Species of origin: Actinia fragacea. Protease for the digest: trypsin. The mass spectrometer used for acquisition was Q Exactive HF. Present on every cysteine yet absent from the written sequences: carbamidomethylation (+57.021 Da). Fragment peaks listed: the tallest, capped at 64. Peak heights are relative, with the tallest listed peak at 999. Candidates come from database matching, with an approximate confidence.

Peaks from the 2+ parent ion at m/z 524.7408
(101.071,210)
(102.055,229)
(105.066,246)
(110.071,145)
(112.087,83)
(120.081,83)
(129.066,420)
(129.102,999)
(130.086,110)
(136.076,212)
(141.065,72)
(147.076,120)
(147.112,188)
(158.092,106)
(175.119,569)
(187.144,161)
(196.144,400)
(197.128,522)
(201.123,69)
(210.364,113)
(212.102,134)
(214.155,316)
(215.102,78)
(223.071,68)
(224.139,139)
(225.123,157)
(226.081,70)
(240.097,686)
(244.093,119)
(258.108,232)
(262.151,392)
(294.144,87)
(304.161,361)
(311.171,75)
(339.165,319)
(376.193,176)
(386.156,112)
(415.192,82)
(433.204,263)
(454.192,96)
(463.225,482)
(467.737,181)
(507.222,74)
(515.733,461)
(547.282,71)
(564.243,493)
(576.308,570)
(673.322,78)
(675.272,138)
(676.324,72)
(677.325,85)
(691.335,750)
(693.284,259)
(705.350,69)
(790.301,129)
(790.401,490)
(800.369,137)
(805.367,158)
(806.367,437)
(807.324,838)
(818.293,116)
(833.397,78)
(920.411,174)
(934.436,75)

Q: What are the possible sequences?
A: QLNEMEER (99%)

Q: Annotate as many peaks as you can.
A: 807.324 = y6, 175.119 = y1, 564.243 = y4, 515.733 = precursor-18^2, 304.161 = y2, 339.165 = b3-17, 214.155 = a2, 433.204 = y3, 693.284 = y5, 102.055 = immonium E, 101.071 = a1, 920.411 = y7, 225.123 = b2-17, 224.139 = b2-18, 675.272 = y5-18, 790.301 = y6-17, 158.092 = y1-17, 112.087 = immonium R-17, 415.192 = y3-18

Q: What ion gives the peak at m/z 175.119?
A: mz=175.119; ion=y1; description=the last residue (R), charge 1+

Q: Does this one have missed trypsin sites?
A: There are none.

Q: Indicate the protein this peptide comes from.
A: Dynein light intermediate chain (LOC116299666, A0A6P8I6Q0, Actinia tenebrosa), residues 150 to 157.